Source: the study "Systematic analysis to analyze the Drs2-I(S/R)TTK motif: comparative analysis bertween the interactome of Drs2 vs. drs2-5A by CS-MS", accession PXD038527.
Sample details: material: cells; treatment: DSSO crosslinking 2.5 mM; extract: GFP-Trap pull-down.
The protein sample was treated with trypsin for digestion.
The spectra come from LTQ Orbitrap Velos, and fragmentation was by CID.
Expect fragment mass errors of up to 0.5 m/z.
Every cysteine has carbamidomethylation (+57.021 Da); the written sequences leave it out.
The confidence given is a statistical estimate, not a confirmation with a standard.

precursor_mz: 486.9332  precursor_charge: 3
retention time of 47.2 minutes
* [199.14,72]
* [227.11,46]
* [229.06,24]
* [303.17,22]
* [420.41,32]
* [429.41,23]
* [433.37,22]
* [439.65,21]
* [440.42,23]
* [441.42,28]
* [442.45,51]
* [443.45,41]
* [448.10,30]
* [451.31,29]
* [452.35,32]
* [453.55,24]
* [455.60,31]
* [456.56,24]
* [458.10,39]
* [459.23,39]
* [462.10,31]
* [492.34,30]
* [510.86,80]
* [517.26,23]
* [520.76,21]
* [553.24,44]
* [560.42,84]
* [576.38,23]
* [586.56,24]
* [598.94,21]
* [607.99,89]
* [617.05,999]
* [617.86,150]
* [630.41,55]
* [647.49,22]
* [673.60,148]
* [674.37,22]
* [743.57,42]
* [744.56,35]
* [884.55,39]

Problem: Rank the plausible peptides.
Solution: LLLVHGSWSYQR
Reliability: 99%

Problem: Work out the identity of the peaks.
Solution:
ion	m/z
a2	199.14
b2	227.11
y2	303.17
y7(2+)	442.45
y8(2+)	510.86
y4	553.24
y9(2+)	560.42
b5	576.38
y10-H2O(2+)	607.99
y10(2+)	617.05
y11(2+)	673.60

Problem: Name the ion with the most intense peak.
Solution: Ion y10(2+) is the peak at m/z 617.05: the last 10 residues (LVHGSWSYQR), charge 2+.

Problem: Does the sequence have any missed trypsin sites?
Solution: None.

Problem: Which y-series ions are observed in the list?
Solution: y2, y4, y7, y8, y9, y10 and y11.

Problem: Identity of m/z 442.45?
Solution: Peak m/z 442.45 -> y7(2+): the last 7 residues (GSWSYQR), charge 2+.